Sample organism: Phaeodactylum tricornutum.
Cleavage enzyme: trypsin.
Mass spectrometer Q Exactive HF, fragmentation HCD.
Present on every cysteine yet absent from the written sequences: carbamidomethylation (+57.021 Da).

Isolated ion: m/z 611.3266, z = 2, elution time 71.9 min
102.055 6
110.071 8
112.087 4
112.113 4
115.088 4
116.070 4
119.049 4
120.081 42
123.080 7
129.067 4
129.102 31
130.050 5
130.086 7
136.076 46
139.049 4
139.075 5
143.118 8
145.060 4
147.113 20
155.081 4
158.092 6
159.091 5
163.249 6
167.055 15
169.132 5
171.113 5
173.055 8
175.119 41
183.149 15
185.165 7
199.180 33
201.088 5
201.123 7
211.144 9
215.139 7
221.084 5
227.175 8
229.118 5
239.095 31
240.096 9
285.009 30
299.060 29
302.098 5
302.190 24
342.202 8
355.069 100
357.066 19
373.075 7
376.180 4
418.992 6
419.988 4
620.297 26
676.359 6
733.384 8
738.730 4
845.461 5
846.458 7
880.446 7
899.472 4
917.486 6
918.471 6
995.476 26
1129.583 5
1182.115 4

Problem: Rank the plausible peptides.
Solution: ILDFLTEQSR - almost certain, 99%

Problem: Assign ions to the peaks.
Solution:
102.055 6 imm. E
110.071 8 ?
112.087 4 imm. R-NH3
112.113 4 ?
115.088 4 ?
116.070 4 ?
119.049 4 ?
120.081 42 imm. F
123.080 7 ?
129.067 4 ?
129.102 31 ?
130.050 5 ?
130.086 7 ?
136.076 46 ?
139.049 4 ?
139.075 5 ?
143.118 8 ?
145.060 4 ?
147.113 20 ?
155.081 4 ?
158.092 6 y1-NH3
159.091 5 ?
163.249 6 ?
167.055 15 ?
169.132 5 ?
171.113 5 ?
173.055 8 ?
175.119 41 y1
183.149 15 ?
185.165 7 ?
199.180 33 a2
201.088 5 ?
201.123 7 ?
211.144 9 ?
215.139 7 ?
221.084 5 ?
227.175 8 b2
229.118 5 ?
239.095 31 ?
240.096 9 ?
285.009 30 ?
299.060 29 ?
302.098 5 ?
302.190 24 ?
342.202 8 b3
355.069 100 ?
357.066 19 ?
373.075 7 ?
376.180 4 ?
418.992 6 ?
419.988 4 ?
620.297 26 y5
676.359 6 ?
733.384 8 y6
738.730 4 ?
845.461 5 ?
846.458 7 ?
880.446 7 y7
899.472 4 ?
917.486 6 ?
918.471 6 ?
995.476 26 y8
1129.583 5 ?
1182.115 4 ?

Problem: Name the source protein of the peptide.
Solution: E2F/DP family winged-helix DNA-binding domain-containing protein (E2F2, B7G3S6), residues 318 to 327.

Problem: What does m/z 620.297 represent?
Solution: m/z 620.297 is identified as y5, representing the last 5 residues (TEQSR), charge 1+.

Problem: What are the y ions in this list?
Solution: y1, y5, y6, y7 and y8.

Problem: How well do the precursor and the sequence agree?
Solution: Expected m/z 611.3273; deviation -1.2 ppm.